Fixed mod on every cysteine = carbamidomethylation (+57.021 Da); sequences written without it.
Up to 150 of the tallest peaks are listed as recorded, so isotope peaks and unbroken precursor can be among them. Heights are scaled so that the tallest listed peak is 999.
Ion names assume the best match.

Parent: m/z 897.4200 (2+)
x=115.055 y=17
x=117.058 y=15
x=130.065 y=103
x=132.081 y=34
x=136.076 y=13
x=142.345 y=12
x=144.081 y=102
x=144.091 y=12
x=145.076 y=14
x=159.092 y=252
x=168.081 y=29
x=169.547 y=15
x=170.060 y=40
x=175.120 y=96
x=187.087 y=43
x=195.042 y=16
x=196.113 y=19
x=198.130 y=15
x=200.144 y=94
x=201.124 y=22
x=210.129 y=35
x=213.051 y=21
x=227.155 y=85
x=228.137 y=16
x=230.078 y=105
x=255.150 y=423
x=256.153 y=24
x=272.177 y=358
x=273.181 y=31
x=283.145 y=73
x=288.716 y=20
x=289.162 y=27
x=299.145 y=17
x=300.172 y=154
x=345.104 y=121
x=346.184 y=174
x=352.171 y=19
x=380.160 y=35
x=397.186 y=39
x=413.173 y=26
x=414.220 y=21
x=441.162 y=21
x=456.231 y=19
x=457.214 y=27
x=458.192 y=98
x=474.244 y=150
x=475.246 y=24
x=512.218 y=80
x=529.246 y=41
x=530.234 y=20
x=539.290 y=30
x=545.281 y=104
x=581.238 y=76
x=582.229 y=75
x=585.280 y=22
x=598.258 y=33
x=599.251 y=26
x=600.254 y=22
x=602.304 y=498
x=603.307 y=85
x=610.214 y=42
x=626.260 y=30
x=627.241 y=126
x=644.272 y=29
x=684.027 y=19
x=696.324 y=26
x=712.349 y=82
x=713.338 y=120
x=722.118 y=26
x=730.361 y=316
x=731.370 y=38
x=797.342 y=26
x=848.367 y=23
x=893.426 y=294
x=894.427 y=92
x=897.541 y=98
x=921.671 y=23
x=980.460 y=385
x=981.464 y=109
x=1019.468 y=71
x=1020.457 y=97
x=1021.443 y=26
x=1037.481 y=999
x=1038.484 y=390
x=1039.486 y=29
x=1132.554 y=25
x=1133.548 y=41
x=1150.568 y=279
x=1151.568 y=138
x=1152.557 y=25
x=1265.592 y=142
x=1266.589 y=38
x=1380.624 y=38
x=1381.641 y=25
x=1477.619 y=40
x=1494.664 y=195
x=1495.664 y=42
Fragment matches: 136.076 imm Y, 159.092 imm W, 175.120 y1, 228.137 LN internal, 230.078 ND internal, 272.177 a2, 273.181 a2 iso1, 289.162 y2, 300.172 b2, 345.104 NDD internal, 346.184 y3, 397.186 b3-NH3, 414.220 b3, 456.231 y4-H2O, 457.214 y4-NH3, 458.192 LNDD internal, 474.244 y4, 475.246 y4 iso1, 512.218 b4-NH3, 529.246 b4, 545.281 y5, 585.280 y6-NH3, 602.304 y6, 603.307 y6 iso1, 626.260 b5-H2O, 627.241 b5-NH3, 644.272 b5, 713.338 y7-NH3, 730.361 y7, 731.370 y7 iso1, 797.342 b7-NH3, 893.426 y8, 894.427 y8 iso1, 980.460 y9, 981.464 y9 iso1, 1019.468 y10-H2O, 1020.457 y10-NH3, 1037.481 y10, 1038.484 y10 iso1, 1039.486 y10 iso2, 1132.554 y11-H2O, 1133.548 y11-NH3, 1150.568 y11, 1151.568 y11 iso1, 1265.592 y12, 1266.589 y12 iso1, 1380.624 y13, 1494.664 y14, 1495.664 y14 iso1
Proposed peptide: WLNDDLGSYQGAQGNR
Assignment confidence: confident
Mods: none | Molecular formula: C76H112N24O27 | Share of listed intensity explained: 76% | Backbone bonds with an ion: 14 of 15 | Taxon: Homo sapiens

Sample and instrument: The sample originates from Homo sapiens. Spectra were acquired by HCD fragmentation.